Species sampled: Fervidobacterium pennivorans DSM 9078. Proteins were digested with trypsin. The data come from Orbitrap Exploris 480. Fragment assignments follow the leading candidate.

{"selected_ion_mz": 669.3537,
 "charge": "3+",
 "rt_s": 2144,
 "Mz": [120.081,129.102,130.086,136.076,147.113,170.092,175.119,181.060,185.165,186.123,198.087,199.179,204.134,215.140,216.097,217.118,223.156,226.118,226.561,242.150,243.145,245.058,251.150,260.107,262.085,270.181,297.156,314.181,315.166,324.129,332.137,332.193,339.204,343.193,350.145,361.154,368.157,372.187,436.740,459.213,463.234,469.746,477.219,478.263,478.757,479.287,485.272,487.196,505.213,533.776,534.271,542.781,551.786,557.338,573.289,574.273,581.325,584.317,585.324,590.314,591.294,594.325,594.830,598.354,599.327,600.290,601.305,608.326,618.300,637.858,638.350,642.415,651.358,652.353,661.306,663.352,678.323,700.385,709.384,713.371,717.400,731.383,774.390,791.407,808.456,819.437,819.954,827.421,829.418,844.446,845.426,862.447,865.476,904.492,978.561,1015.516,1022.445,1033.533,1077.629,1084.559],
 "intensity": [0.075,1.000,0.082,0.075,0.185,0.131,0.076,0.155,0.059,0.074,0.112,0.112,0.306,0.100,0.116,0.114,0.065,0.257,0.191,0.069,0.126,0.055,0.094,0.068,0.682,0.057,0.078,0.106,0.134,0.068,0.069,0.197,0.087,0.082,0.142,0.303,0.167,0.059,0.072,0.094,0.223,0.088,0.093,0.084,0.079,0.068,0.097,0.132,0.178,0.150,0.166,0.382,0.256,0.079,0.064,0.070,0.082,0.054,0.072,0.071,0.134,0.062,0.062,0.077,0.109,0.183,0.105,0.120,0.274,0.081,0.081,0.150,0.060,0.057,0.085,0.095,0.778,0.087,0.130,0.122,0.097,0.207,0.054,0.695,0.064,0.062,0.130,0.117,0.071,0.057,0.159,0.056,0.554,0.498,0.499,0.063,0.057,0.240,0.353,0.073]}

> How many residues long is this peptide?
Number of residues: 17.

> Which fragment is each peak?
147.113 y1 +K, 204.134 y2 +G, 332.193 y3 +Q, 463.234 y4 +M, 591.294 y5 +Q, 678.323 y6 +S, 791.407 y7 +I, 904.492 y8 +I, 1033.533 y9 +E, 581.325 y10^2 +K, 819.954 y14^2, 368.157 b3 +ETH, 505.213 b4 +H, 618.300 b5 +L, 731.383 b6 +I, 845.426 b7 +N, 551.786 b9^2 +KE, 608.326 b10^2 +I, 129.102 y1-18, 130.086 y1-17, 186.123 y2-18, 314.181 y3-18, 315.166 y3-17, 1015.516 y9-18, 350.145 b3-18, 600.290 b5-18, 713.371 b6-18, 827.421 b7-18, 478.263 b8-18^2, 1084.559 b9-18, 542.781 b9-18^2, 599.327 b10-18^2, 829.418 b14-17^2, 477.219 a4, 663.352 precursor-18^3, 198.087 internal-SQ-18, 216.097 internal-SQ, 223.156 internal-HL-28, 243.145 internal-NK, 251.150 internal-HL, 260.107 internal-QM, 372.187 internal-NKE, 485.272 internal-INKE

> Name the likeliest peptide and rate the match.
ETHHLINKEIISQMQGK (prob. 0.99)

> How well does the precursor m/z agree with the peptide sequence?
Calculation gives m/z 669.3544, hence an error of -1.1 ppm.